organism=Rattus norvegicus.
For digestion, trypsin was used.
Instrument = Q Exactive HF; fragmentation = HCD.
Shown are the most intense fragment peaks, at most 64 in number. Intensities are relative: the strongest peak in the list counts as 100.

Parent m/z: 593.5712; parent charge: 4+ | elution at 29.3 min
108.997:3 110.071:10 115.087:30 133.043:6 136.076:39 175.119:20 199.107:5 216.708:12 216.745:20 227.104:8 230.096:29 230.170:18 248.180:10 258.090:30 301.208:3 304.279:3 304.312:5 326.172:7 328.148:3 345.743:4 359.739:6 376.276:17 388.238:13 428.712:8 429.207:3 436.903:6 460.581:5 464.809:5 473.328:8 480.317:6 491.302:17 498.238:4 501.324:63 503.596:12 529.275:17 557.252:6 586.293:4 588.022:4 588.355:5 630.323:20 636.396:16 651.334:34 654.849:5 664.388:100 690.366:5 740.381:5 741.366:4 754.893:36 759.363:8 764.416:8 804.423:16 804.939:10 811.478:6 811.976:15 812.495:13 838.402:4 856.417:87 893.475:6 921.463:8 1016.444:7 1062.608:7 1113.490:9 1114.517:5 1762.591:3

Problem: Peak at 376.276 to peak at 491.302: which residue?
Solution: Difference 115.026, in line with aspartate (D) (residue mass 115.027).

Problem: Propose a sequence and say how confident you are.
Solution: (tmt)-YHYK(tmt)EEAEVIC(cam)DK(tmt) (almost certain)

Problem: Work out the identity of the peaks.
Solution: 110.071 is imm. H, 133.043 is imm. C(cam), 136.076 is imm. Y, 230.170 is cleaved tag, 326.172 is y3^2+, 376.276 is y1, 436.903 is b6^3+, 460.581 is b7^3+, 491.302 is y2, 503.596 is b8^3+, 651.334 is y3, 654.849 is b6^2+, 690.366 is b7^2+, 754.893 is b8^2+, 764.416 is y4, 804.423 is b9^2+
Likely co-fragmented peptide: (tmt)-ASLYPC(cam)PETPQER [z=3] - 175.119 is y1, 388.238 is b2, 501.324 is b3, 529.275 is y4, 630.323 is y5, 664.388 is b4, 759.363 is y6, 856.417 is y7, 921.463 is b6, 1016.444 is y8, 1113.490 is y9